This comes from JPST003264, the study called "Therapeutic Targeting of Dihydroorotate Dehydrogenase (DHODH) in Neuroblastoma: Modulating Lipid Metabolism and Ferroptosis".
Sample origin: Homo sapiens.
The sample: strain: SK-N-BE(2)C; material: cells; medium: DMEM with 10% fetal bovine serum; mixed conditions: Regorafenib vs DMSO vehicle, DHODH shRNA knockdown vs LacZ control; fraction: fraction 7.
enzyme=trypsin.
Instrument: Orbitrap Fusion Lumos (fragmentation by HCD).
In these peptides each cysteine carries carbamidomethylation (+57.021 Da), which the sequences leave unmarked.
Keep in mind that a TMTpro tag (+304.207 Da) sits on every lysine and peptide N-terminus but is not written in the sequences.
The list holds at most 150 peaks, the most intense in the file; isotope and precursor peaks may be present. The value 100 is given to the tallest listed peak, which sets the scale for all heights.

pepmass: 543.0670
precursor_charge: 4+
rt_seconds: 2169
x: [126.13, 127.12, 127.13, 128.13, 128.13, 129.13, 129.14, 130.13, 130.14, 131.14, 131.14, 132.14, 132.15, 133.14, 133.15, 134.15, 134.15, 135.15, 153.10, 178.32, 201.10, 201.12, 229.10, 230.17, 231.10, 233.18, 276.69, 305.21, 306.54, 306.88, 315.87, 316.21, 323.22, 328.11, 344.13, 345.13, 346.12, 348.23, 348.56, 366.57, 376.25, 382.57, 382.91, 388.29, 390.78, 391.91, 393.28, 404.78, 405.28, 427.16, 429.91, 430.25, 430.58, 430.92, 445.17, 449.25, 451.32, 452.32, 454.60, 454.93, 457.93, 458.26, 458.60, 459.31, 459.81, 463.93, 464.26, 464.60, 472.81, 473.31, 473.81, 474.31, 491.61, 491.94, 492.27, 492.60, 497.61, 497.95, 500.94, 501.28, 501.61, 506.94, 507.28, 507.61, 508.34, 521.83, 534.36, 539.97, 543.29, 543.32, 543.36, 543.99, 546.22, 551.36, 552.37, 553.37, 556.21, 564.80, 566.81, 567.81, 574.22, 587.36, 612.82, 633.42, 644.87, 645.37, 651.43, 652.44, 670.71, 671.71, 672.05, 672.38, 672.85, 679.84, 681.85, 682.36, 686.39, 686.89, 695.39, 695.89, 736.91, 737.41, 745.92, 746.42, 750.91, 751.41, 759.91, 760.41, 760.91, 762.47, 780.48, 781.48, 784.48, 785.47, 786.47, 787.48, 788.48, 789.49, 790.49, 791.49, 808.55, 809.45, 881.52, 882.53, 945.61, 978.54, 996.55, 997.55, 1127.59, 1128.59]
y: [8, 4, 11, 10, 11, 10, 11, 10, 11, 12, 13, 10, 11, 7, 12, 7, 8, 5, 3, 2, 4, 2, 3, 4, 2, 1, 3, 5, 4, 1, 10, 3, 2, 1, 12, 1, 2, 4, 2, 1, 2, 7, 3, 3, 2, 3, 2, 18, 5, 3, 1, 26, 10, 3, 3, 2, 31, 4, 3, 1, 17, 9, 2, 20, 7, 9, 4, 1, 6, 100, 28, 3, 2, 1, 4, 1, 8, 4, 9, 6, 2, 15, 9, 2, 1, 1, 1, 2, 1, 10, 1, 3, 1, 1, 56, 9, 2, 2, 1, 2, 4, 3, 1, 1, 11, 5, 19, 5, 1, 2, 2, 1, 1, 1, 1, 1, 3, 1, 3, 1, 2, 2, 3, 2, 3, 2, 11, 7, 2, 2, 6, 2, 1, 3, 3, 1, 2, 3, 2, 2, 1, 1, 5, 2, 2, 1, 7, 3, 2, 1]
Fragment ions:
451.32  y1+
552.37  y2+
276.69  y2++
651.43  y3+
780.48  y4+
881.52  y5+
996.55  y6+
1127.59  y7+
612.82  y8++
449.25  y10++++
376.25  b1+
808.55  b2+
404.78  b2++
945.61  b3+
473.31  b3++
315.87  b3+++
521.83  b4++
348.23  b4+++
587.36  b5++
391.91  b5+++
644.87  b6++
430.25  b6+++
695.39  b7++
463.93  b7+++
759.91  b8++
506.94  b8+++
809.45  b9++
539.97  b9+++
534.36  y2-H2O+
633.42  y3-H2O+
762.47  y4-H2O+
978.54  y6-H2O+
686.39  b7-H2O++
750.91  b8-H2O++
201.10  internal PM-CO
201.12  internal VT
229.10  internal PM
231.10  internal TE
328.11  internal DTE-H2O
344.13  internal PMD
346.12  internal DTE
445.17  internal PMDT
574.22  internal PMDTE
305.21  whole tag
126.13  reporter ion
127.12  reporter ion
127.13  reporter ion
128.13  reporter ion
128.13  reporter ion
129.13  reporter ion
129.14  reporter ion
130.13  reporter ion
130.14  reporter ion
131.14  reporter ion
131.14  reporter ion
132.14  reporter ion
132.15  reporter ion
133.14  reporter ion
133.15  reporter ion
134.15  reporter ion
134.15  reporter ion
135.15  reporter ion
316.21  b3+++ isotope
345.13  internal PMD isotope
348.56  b4+++ isotope
405.28  b2++ isotope
430.58  b6+++ isotope
430.92  b6+++ 2nd isotope
452.32  y1+ isotope
464.26  b7+++ isotope
464.60  b7+++ 2nd isotope
473.81  b3++ isotope
474.31  b3++ 2nd isotope
507.28  b8+++ isotope
507.61  b8+++ 2nd isotope
553.37  y2+ isotope
645.37  b6++ isotope
652.44  y3+ isotope
686.89  b7-H2O++ isotope
695.89  b7++ isotope
751.41  b8-H2O++ isotope
760.41  b8++ isotope
760.91  b8++ 2nd isotope
781.48  y4+ isotope
882.53  y5+ isotope
997.55  y6+ isotope
1128.59  y7+ isotope
Rank 1: AKHPMDTEVTK
How sure: confident
PTMs: only the fixed ones
Formula: C77[13C]21H164N18[15N]6O27S
Theoretical neutral mass: 2168.2445 Da
Precursor error: -2.6 ppm
Matched intensity: 77%
Bonds covered: 10 of 10
Protein match: AP-2 complex subunit alpha-2 (AP2A2, O94973)
Location: 857-867
Taxon: Homo sapiens
Precursor neutral mass: 2168.239 Da